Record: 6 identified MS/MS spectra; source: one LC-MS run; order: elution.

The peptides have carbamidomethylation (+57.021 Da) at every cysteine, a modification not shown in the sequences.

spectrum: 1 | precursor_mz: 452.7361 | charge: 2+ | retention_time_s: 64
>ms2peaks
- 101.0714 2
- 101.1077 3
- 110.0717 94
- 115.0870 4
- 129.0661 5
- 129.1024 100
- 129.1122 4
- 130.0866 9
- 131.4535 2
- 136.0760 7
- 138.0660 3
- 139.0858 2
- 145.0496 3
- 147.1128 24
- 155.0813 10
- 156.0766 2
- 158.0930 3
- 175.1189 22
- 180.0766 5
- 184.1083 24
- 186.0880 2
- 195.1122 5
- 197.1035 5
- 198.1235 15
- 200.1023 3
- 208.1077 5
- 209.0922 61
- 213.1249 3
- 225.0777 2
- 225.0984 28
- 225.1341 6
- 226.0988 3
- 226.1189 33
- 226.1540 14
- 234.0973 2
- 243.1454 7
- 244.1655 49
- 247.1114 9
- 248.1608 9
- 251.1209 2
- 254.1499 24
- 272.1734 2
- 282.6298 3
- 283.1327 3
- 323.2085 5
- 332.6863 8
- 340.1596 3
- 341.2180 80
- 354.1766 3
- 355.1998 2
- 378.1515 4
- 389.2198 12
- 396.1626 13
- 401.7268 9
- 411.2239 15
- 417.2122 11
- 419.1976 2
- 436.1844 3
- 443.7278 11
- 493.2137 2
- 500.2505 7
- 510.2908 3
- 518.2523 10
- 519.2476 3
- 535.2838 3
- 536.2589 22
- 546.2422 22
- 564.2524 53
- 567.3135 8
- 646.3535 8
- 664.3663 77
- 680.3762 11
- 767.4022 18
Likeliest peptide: HSGGGPAPPK [0.99]
Molecular formula: C39H61N13O12; Bond coverage: 7 of 9; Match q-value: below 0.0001; Measured neutral mass: 903.458 Da
Identified fragments:
  147.1128 y(1)
  244.1655 y(2)
  341.2180 y(3)
  680.3762 y(8)
  767.4022 y(9)
  225.0984 b(2)
  396.1626 b(5)
  493.2137 b(6)
  247.1114 b(6)++
  564.2524 b(7)
  282.6298 b(7)++
  129.1024 y(1)-H2O
  130.0866 y(1)-NH3
  226.1540 y(2)-H2O
  323.2085 y(3)-H2O
  378.1515 b(5)-H2O
  546.2422 b(7)-H2O
  197.1035 a(2)
  536.2589 a(7)
  443.7278 precursor-H2O++
  155.0813 int. GP
  195.1122 int. PP
  226.1189 int. GPA
  101.1077 immonium K
  110.0717 immonium H

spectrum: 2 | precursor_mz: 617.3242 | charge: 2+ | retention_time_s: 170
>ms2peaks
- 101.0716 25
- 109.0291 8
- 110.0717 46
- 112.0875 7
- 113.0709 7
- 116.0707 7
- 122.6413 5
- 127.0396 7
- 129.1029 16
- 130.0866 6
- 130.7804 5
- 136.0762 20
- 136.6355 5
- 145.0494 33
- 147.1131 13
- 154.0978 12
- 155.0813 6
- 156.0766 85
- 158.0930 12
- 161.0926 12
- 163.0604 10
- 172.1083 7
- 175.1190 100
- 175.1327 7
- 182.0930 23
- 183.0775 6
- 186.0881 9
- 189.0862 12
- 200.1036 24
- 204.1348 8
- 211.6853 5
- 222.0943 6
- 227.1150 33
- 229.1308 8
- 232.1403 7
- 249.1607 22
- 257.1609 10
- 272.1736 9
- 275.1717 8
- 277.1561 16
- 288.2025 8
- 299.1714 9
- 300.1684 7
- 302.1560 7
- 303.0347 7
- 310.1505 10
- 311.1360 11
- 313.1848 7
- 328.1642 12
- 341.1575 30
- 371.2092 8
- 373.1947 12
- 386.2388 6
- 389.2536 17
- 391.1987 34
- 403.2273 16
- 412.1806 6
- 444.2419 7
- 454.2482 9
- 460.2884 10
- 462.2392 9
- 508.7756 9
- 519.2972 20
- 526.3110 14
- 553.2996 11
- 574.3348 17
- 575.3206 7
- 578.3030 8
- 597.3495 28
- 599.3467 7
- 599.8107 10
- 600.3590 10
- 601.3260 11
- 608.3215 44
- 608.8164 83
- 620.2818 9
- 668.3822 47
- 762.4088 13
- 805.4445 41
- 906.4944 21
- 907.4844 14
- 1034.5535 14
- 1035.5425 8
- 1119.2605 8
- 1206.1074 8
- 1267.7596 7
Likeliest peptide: QAQTHAAHTLR [0.90]
Molecular formula: C51H84N20O16; Bond coverage: 10 of 10; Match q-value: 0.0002; Measured neutral mass: 1232.634 Da
Identified fragments:
  175.1190 y(1)
  288.2025 y(2)
  389.2536 y(3)
  526.3110 y(4)
  597.3495 y(5)
  668.3822 y(6)
  805.4445 y(7)
  403.2273 y(7)++
  906.4944 y(8)
  1034.5535 y(9)
  553.2996 y(10)++
  200.1036 b(2)
  328.1642 b(3)
  158.0930 y(1)-NH3
  508.7756 y(9)-H2O++
  182.0930 b(2)-H2O
  183.0775 b(2)-NH3
  310.1505 b(3)-H2O
  311.1360 b(3)-NH3
  412.1806 b(4)-NH3
  620.2818 b(6)-NH3
  101.0716 a(1)
  172.1083 a(2)
  300.1684 a(3)
  608.3215 precursor-H2O++
  608.8164 precursor-NH3++
  110.0717 immonium H
  112.0875 immonium R-NH3

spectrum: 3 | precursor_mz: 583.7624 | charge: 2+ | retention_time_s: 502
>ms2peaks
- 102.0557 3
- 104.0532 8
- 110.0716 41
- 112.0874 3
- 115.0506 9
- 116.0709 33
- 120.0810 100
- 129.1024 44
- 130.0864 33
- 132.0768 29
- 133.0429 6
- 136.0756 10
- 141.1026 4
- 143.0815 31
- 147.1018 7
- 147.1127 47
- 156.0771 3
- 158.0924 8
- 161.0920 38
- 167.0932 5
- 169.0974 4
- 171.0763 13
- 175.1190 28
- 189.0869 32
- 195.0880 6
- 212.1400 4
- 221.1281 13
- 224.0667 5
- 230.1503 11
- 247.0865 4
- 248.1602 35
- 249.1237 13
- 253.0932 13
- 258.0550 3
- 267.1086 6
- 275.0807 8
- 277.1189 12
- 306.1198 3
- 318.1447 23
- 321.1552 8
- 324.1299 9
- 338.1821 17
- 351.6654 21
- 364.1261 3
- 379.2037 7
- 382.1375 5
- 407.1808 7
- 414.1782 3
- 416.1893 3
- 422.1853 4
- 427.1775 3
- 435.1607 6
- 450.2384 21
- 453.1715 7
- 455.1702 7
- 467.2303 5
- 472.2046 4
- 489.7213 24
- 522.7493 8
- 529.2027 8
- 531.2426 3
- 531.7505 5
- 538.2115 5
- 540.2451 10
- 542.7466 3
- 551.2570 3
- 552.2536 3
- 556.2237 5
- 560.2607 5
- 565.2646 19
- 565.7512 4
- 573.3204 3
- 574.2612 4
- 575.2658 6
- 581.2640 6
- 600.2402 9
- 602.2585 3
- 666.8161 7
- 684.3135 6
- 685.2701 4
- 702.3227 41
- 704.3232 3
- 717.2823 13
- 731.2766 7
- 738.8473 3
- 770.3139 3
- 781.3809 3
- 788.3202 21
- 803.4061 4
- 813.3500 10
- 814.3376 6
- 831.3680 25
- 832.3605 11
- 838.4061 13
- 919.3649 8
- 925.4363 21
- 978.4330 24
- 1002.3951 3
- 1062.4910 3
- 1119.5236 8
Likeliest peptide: STFEHDAMTK [0.99]
Molecular formula: C49H75N13O18S; Bond coverage: 9 of 9; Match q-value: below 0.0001; Measured neutral mass: 1165.510 Da
Identified fragments:
  147.1127 y(1)
  248.1602 y(2)
  379.2037 y(3)
  450.2384 y(4)
  565.2646 y(5)
  702.3227 y(6)
  351.6654 y(6)++
  831.3680 y(7)
  416.1893 y(7)++
  978.4330 y(8)
  489.7213 y(8)++
  540.2451 y(9)++
  189.0869 b(2)
  602.2585 b(5)
  717.2823 b(6)
  788.3202 b(7)
  919.3649 b(8)
  129.1024 y(1)-H2O
  130.0864 y(1)-NH3
  230.1503 y(2)-H2O
  684.3135 y(6)-H2O
  813.3500 y(7)-H2O
  814.3376 y(7)-NH3
  407.1808 y(7)-H2O++
  531.2426 y(9)-H2O++
  171.0763 b(2)-H2O
  318.1447 b(3)-H2O
  770.3139 b(7)-H2O
  1002.3951 b(9)-H2O
  161.0920 a(2)
  574.2612 a(5)
  221.1281 int. TF-CO
  249.1237 int. TF
  253.0932 int. HD
  267.1086 int. EH
  277.1189 int. FE
  324.1299 int. HDA
  364.1261 int. EHD-H2O
  382.1375 int. EHD
  414.1782 int. FEH
  453.1715 int. EHDA
  455.1702 int. HDAM
  529.2027 int. FEHD
  102.0557 immonium E
  104.0532 immonium M
  110.0716 immonium H
  120.0810 immonium F
Likely co-fragmented peptide: NCGSGGVGHSGTVNEYR, 3+, precursor 584.26. Ions: y(1) 175.1190, b(2) 275.0807, y(2) 338.1821, y(4) 581.2640, y(6) 781.3809, y(7) 838.4061, y(8) 925.4363, y(9) 1062.4910, y(10) 1119.5236

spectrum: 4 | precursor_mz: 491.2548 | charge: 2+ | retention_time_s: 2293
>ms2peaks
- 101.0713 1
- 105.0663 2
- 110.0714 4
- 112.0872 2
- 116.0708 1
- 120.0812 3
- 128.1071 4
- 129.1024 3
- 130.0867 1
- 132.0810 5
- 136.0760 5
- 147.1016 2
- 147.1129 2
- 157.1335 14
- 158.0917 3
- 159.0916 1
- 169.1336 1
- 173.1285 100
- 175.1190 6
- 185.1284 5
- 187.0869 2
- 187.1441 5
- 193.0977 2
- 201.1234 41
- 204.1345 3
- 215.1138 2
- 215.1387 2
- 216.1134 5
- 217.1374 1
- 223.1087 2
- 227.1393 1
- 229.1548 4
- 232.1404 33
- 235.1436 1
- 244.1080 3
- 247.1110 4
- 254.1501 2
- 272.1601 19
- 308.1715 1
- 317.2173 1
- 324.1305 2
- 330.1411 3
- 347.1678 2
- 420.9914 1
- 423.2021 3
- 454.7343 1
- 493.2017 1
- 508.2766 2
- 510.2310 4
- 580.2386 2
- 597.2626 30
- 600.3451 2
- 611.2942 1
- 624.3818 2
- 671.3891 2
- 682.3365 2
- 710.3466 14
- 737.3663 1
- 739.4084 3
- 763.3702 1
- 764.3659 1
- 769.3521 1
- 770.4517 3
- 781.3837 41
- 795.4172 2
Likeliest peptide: SIAISYDGR [0.99]
Molecular formula: C42H68N12O15; Bond coverage: 7 of 8; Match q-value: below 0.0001; Measured neutral mass: 980.495 Da
Identified fragments:
  175.1190 y(1)
  232.1404 y(2)
  347.1678 y(3)
  510.2310 y(4)
  597.2626 y(5)
  710.3466 y(6)
  781.3837 y(7)
  201.1234 b(2)
  272.1601 b(3)
  158.0917 y(1)-NH3
  215.1138 y(2)-NH3
  330.1411 y(3)-NH3
  493.2017 y(4)-NH3
  580.2386 y(5)-NH3
  763.3702 y(7)-H2O
  254.1501 b(3)-H2O
  173.1285 a(2)
  157.1335 int. IA-CO
  185.1284 int. IA
  112.0872 immonium R-NH3
  136.0760 immonium Y

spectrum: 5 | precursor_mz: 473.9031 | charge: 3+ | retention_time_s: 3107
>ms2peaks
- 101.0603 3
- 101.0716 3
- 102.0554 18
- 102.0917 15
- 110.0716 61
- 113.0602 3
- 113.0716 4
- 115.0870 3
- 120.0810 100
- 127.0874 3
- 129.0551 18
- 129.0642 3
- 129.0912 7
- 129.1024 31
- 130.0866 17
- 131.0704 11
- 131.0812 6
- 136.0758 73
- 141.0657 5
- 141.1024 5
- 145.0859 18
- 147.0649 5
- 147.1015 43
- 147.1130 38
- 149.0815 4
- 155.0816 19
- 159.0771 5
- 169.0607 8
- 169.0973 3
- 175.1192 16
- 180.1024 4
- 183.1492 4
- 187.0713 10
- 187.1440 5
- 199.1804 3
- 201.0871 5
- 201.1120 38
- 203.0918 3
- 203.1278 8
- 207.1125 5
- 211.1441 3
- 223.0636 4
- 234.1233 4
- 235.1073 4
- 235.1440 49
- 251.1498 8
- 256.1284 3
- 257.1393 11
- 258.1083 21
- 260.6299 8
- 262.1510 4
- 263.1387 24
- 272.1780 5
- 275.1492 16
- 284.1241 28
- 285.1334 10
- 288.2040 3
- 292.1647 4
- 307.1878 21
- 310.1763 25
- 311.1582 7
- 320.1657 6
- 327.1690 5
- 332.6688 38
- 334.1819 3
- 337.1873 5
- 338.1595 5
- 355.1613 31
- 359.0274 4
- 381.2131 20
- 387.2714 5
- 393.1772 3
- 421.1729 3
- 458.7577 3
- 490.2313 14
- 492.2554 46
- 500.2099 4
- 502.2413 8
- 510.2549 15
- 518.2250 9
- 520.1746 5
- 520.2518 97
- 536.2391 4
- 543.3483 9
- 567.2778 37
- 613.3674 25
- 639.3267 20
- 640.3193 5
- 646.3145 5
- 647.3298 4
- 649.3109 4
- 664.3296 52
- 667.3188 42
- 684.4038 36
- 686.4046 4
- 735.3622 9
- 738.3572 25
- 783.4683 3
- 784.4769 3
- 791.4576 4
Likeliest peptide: EGTLHFAPGEAYK [0.99]
Molecular formula: C65H94N16O20; Bond coverage: 8 of 12; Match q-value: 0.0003; Measured neutral mass: 1418.687 Da
Identified fragments:
  147.1130 y(1)
  310.1763 y(2)
  381.2131 y(3)
  510.2549 y(4)
  567.2778 y(5)
  664.3296 y(6)
  332.6688 y(6)++
  735.3622 y(7)
  187.0713 b(2)
  129.1024 y(1)-H2O
  130.0866 y(1)-NH3
  292.1647 y(2)-H2O
  646.3145 y(6)-H2O
  169.0607 b(2)-H2O
  260.6299 b(5)-H2O++
  667.3188 b(6)-H2O
  738.3572 b(7)-H2O
  102.0554 a(1)
  159.0771 a(2)
  127.0874 int. PG-CO
  141.1024 int. AP-CO
  155.0816 int. PG
  169.0973 int. AP
  201.0871 int. EA
  207.1125 int. AY-CO
  235.1073 int. AY
  251.1498 int. LH
  257.1393 int. HF-CO
  258.1083 int. GEA
  284.1241 int. PGE
  285.1334 int. HF
  355.1613 int. APGE
  421.1729 int. GEAY
  518.2250 int. PGEAY
  110.0716 immonium H
  120.0810 immonium F
  136.0758 immonium Y

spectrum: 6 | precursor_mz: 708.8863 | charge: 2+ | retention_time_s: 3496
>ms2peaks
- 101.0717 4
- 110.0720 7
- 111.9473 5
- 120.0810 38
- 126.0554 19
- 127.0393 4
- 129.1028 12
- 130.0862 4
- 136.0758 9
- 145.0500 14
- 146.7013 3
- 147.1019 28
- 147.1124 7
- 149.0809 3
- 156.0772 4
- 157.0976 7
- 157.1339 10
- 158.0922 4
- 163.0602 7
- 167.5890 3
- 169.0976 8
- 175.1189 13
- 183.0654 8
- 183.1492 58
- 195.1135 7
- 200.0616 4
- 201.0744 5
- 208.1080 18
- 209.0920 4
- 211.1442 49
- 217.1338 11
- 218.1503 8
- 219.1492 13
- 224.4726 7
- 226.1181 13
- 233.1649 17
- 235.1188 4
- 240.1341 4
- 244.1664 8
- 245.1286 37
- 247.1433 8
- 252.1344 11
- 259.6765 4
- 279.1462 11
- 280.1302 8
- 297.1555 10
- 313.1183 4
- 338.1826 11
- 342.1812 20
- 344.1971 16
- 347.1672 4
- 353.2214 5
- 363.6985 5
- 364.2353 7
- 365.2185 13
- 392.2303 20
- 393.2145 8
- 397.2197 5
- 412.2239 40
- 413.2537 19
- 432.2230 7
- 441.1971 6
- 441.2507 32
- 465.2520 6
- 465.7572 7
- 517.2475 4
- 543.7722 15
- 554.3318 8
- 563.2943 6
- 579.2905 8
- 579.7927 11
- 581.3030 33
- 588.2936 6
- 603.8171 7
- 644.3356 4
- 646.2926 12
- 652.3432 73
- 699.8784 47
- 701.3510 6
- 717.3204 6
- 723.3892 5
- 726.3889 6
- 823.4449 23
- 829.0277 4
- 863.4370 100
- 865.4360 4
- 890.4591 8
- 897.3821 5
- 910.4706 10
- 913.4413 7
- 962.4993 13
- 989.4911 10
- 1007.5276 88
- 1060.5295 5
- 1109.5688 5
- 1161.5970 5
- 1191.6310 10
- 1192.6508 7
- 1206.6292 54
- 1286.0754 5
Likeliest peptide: IPPFVPANPHEAK [0.98]
Molecular formula: C67H101N17O17; Bond coverage: 8 of 12; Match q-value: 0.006; Measured neutral mass: 1415.758 Da
Identified fragments:
  147.1124 y(1)
  218.1503 y(2)
  581.3030 y(5)
  863.4370 y(8)
  432.2230 y(8)++
  962.4993 y(9)
  1109.5688 y(10)
  1206.6292 y(11)
  603.8171 y(11)++
  652.3432 y(12)++
  211.1442 b(2)
  554.3318 b(5)
  129.1028 y(1)-H2O
  130.0862 y(1)-NH3
  563.2943 y(5)-H2O
  183.1492 a(2)
  699.8784 precursor-H2O++
  342.1812 int. PPF
  344.1971 int. PFV
  441.2507 int. PPFV
  646.2926 int. PANPHE
  110.0720 immonium H
  120.0810 immonium F

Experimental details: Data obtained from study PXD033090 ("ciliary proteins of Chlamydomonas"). The sample under study is from Chlamydomonas reinhardtii. The study asks how different transition zone proteins control the protein composition of cilia in Chlamydomonas reinhardtii. Cilia were isolated from wild type and three transition zone mutants (tctn1, cep290, nphp4) and profiled by label-free proteomics. Peptides were generated by digestion with trypsin. Peptides were fragmented with HCD and the spectra were recorded on Q Exactive HF.